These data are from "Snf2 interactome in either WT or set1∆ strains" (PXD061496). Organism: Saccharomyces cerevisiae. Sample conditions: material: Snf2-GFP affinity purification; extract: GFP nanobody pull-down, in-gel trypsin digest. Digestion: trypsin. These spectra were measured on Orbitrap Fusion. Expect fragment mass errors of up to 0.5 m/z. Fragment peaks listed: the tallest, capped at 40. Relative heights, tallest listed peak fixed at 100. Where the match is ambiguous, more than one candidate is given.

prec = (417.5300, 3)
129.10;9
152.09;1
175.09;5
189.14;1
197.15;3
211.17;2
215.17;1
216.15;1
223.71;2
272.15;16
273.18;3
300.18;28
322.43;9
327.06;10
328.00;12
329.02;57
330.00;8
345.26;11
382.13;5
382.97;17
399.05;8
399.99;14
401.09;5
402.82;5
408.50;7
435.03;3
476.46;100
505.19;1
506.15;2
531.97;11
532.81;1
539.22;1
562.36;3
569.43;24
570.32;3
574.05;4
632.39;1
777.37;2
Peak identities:
175.09: y1 +R
345.26: y5^2+
402.82: y6^2+ +D
476.46: y7^2+ +F
569.43: y8^2+ +E(cam)
300.18: b2 +LE(cam)
562.36: b4 +FD
Possible peptides:
1. LE(cam)FDQDRDR: 80%
2. (cam)-LEFDQDRDR: 5%
The site of the modification is ambiguous.
Protein: SWI/SNF chromatin-remodeling complex subunit SNF5 (SNF5, P18480)
Location: 462-470